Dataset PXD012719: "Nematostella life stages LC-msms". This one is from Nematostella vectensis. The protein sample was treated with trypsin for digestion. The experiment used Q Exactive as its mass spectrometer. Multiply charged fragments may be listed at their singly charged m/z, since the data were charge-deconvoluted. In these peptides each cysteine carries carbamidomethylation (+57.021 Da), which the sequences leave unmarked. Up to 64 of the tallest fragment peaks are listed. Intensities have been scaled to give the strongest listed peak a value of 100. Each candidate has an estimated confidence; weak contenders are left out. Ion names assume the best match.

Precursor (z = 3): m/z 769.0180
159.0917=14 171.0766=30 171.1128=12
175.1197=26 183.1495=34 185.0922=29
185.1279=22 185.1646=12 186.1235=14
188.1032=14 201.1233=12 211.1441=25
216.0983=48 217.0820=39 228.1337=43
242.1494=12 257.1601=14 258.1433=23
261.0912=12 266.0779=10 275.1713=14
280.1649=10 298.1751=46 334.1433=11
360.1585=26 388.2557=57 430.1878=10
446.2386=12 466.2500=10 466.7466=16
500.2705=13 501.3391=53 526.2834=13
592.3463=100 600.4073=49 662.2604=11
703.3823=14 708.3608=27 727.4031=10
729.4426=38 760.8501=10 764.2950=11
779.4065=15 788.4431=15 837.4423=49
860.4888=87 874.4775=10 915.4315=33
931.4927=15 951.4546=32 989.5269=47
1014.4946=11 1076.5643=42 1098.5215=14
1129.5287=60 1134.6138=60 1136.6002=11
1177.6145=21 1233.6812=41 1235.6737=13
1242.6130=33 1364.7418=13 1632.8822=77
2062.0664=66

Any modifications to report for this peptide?
No reportable modification.

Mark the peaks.
m/z 275.1713: y2 +QK
m/z 388.2557: y3 +L
m/z 501.3391: y4 +L
m/z 600.4073: y5 +V
m/z 729.4426: y6 +E
m/z 860.4888: y7 +M
m/z 989.5269: y8 +E
m/z 1076.5643: y9 +S
m/z 1177.6145: y10 +T
m/z 216.0983: b2 +NT
m/z 257.1601: y2-18
m/z 258.1433: y2-17
m/z 662.2604: b6-18
m/z 764.2950: b7-17
m/z 188.1032: a2
m/z 334.1433: int(TMT)
m/z 360.1585: int(MEV)

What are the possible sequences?
* NTMTTMTSEMTSEMEVLLQK, 0.99

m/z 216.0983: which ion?
Ion b2 is the peak at m/z 216.0983: the first 2 residues (NT), charge 1+.

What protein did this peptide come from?
Enhancer of mRNA-decapping protein 4 C-terminal domain-containing protein (NEMVEDRAFT_v1g220599, A7T0T8), residues 687 to 706.

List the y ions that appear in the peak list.
y2, y3, y4, y5, y6, y7, y8, y9 and y10.

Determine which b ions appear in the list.
b2.